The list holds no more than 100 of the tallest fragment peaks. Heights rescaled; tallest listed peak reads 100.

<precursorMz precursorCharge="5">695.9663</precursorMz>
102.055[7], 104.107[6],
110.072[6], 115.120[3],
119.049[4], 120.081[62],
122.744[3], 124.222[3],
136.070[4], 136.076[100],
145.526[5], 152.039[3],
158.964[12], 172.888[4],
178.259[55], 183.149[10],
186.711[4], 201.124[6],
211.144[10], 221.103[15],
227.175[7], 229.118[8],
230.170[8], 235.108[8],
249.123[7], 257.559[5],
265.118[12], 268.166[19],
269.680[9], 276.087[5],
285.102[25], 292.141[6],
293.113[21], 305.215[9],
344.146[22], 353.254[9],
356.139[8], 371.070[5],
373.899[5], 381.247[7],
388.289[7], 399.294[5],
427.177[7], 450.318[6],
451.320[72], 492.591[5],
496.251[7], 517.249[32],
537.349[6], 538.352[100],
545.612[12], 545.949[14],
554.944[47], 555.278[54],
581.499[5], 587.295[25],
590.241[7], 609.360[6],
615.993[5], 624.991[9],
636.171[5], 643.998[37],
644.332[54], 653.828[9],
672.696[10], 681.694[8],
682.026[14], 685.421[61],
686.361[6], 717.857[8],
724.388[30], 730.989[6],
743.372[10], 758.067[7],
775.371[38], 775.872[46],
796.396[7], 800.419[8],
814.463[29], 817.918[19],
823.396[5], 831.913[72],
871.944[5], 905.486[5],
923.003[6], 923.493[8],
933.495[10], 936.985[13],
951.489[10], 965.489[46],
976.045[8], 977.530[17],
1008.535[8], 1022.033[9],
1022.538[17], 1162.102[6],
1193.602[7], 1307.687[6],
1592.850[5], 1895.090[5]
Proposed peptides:
1. M(ox)HAAYIRPGGVHQDLPLGLLDDIYEFSK(tmtpro): likely
2. MH(ox)AAYIRPGGVHQDLPLGLLDDIYEFSK(tmtpro): unlikely
From protein: NADH dehydrogenase [ubiquinone] iron-sulfur protein 2, mitochondrial (Ndufs2, Q91WD5)
Location: 222-249
Precursor neutral mass: 3474.795 Da
Fragment assignments (best match): imm E (102.06); imm H (110.07); imm F (120.08); imm Y (136.08); int. LP-28 (183.15); int. DL-28 (201.12); int. LP (211.14); b2-64 (221.10); int. LL (227.18); int. DL (229.12); int. AY (235.11); int. YE-28 (265.12); int. PLG (268.17); y2^2+ (269.68); b2 (285.10); b3-64 (292.14); int. YE (293.11); intact tag (305.22); int. LDD (344.15); b3 (356.14); int. LPLG (381.25); b4 (427.18); y1 (451.32); b14^3+ (517.25); y2 (538.35); b15^3+ (554.94); b15^3+ M+1 (555.28); b16^3+ (587.30); b5 (590.24); int. PLGLLD (609.36); b17^3+ (624.99); b18^3+ (644.00); b18^3+ M+1 (644.33); b12^2+ (653.83); b19^3+ (681.69); b19^3+ M+1 (682.03); y3 (685.42); b13^2+ (717.86); b14^2+ (775.37); b14^2+ M+1 (775.87); y4 (814.46); b15-17^2+ (823.40); b15^2+ (831.91); b17^2+ (936.99); b18^2+ (965.49); y5 (977.53); b19^2+ (1022.03); b19^2+ M+1 (1022.54); b22^2+ (1193.60)

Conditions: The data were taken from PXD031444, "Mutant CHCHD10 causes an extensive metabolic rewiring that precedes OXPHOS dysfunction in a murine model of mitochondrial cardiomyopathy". Biological source: Mus musculus. Experimental condition: material: heart. Proteins were subjected to digestion with trypsin. Note that the data were acquired on Orbitrap Fusion Lumos with HCD fragmentation.